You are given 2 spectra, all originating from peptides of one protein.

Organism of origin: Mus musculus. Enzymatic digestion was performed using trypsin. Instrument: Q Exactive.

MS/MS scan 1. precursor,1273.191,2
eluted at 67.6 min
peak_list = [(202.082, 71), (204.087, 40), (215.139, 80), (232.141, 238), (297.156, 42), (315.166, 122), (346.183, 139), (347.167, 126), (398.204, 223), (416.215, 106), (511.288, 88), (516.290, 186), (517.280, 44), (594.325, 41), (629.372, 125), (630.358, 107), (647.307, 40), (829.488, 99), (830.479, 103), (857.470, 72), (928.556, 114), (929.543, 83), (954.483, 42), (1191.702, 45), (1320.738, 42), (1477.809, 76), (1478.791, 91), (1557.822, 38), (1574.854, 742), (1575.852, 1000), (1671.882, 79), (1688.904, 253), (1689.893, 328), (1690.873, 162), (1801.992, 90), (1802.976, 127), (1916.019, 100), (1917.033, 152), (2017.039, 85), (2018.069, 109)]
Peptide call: NSITLTNLNPGTEYVVSIIAVNGR, probability 0.99
What each peak is: 232.14 y2 +GR, 346.18 y3 +N, 516.29 y5 +AV, 629.37 y6 +I, 829.49 y8 +SI, 928.56 y9 +V, 1477.81 y14, 1574.85 y15 +P, 1688.90 y16 +N, 1801.99 y17 +L, 1916.02 y18 +N, 202.08 b2 +NS, 315.17 b3 +I, 416.22 b4 +T, 857.47 b8, 1557.82 y15-NH3, 1671.88 y16-NH3, 297.16 b3-H2O, 398.20 b4-H2O, 511.29 b5-H2O, 954.48 b9-NH3, 215.14 int. IT, 647.31 int. PGTEYV, 1575.85 y15 M+1, 1689.89 y16 M+1, 1917.03 y18 M+1

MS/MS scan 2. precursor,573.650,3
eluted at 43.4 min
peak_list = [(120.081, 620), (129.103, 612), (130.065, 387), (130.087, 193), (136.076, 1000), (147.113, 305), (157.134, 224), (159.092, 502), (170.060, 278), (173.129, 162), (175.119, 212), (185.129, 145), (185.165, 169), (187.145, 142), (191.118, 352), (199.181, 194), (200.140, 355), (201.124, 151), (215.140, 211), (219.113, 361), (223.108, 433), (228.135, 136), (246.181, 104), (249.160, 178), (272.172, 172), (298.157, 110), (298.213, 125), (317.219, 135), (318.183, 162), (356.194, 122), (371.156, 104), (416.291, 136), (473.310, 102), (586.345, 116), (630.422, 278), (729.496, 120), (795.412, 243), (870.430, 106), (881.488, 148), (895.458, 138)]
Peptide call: NLQPGSEYTVTLVAVK, probability 0.99
What each peak is: 147.11 y1 +K, 246.18 y2 +V, 317.22 y3 +A, 416.29 y4 +V, 630.42 y6 +TL, 729.50 y7 +V, 228.14 b2 +NL, 356.19 b3 +Q, 129.10 y1-H2O, 130.09 y1-NH3, 200.14 a2, 371.16 int. PGSE, 136.08 immonium Y

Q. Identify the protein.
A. Fibronectin (Fn1, P11276).